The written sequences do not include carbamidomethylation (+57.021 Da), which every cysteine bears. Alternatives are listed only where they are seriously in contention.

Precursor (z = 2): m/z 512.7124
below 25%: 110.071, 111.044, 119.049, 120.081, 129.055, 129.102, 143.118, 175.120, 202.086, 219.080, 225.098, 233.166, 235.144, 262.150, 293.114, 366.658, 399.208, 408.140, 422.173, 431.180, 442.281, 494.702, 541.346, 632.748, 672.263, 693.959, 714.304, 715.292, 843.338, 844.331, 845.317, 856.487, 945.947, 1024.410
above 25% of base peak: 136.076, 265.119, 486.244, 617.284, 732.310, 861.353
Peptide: YEDMSHSR
ID confidence: 99%
Chemical formula: C41H61N13O16S
Intensity explained: 89%
From protein: T-cell antigen CD7 (CD7, P09564)
Taxon: Homo sapiens
Precursor neutral mass: 1023.410 Da
Assignments:
* 732.310 = y6
* 136.076 = imm Y
* 265.119 = a2
* 617.284 = y5
* 861.353 = y7
* 486.244 = y4
* 293.114 = b2
* 408.140 = b3
* 262.150 = y2
* 399.208 = y3
* 175.120 = y1
* 843.338 = y7-18
* 715.292 = y6-17
* 422.173 = y7-18(2+)
* 366.658 = y6(2+)
* 431.180 = y7(2+)
* 225.098 = int. SH
* 844.331 = y7-17
* 1024.410 = precursor
* 110.071 = imm H
* 714.304 = y6-18
* 219.080 = int. MS

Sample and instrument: The sample analysed here came from Homo sapiens. Fragmented using HCD.